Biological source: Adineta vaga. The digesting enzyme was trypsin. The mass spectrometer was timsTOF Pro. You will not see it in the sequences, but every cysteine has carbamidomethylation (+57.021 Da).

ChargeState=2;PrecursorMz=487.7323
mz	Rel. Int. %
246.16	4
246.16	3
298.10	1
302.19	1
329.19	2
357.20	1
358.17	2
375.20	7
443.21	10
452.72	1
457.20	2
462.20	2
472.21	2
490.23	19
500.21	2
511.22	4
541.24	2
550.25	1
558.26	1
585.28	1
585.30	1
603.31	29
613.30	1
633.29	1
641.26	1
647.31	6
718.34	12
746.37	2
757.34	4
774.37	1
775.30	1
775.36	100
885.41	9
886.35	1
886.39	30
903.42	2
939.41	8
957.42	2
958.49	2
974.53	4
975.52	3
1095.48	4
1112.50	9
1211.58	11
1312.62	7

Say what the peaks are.
y2 +AR: 246.16
y4 +ED: 490.23
y5 +L: 603.31
y6 +D: 718.34
y7 +G: 775.36
y8 +Q: 903.42
y4-H2O: 472.21
y5-H2O: 585.30
y8-H2O: 885.41
y8-NH3: 886.39
y8-H2O 2+: 443.21

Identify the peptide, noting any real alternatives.
AQGDLEDAR
Conf.: 85%
Competing matches: AQGDLDEAR (10%)
The peaks leave doubt about the order of one residue pair.

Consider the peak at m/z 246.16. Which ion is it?
m/z 246.16, ion y2, the last 2 residues (AR), charge 1+.